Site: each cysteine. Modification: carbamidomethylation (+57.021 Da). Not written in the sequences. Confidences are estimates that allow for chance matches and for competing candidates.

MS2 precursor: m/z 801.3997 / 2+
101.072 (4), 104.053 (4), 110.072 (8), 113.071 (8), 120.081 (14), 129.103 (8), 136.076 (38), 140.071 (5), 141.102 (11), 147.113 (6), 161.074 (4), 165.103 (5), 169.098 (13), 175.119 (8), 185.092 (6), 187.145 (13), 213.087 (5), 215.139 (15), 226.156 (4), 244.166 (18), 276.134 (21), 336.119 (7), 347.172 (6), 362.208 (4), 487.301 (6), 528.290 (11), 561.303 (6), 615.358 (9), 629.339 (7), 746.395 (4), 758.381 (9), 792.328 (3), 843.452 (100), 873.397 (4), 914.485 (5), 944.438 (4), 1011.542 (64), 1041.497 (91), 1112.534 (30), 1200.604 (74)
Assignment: TLFQAPADETPQQR
Probability: 99%
Mass error: +0.2 ppm
Intensity explained: 34%
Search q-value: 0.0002
From protein: Serine/threonine-protein phosphatase (Tb11.01.4320, Q382T3)
Measured neutral mass: 1600.785 Da
Residues whose order the peaks leave open: T1-L2, A7-D8, P11-Q13
What each peak is: 101.072 imm Q, 120.081 imm F, 175.119 y1, 187.145 a2, 215.139 b2, 347.172 internal-FQA, 362.208 b3, 528.290 y4, 561.303 b5, 629.339 y5, 758.381 y6, 944.438 y8, 1041.497 y9, 1112.534 y10

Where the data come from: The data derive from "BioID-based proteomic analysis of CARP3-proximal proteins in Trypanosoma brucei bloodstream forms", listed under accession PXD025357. The sample was taken from Trypanosoma brucei. Sample details: material: cells; time: bloodstream form. For digestion, trypsin was used. Analysis was carried out on Q Exactive. These are deconvoluted peaks, so an ion of higher charge, the precursor included, can appear at its 1+ m/z.